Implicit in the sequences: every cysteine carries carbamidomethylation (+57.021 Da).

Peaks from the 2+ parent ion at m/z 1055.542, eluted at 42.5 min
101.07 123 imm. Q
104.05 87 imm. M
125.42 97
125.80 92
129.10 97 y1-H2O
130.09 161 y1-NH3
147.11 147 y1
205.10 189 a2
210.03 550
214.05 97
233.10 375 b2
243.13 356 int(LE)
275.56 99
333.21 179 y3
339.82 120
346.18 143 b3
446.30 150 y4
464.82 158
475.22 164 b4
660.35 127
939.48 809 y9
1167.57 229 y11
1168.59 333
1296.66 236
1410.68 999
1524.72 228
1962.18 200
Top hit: TMLELLNQLDGFSSDLSVK
Confidence in the match: strong
Other possibilities: none
PTMs: none
Share of listed intensity explained: 49%
Protein's organism: Acanthamoeba castellanii
Observed mass: 2109.069 Da

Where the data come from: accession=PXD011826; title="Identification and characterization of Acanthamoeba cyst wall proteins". Biological source: Acanthamoeba castellanii str. Neff. Protease for the digest: trypsin.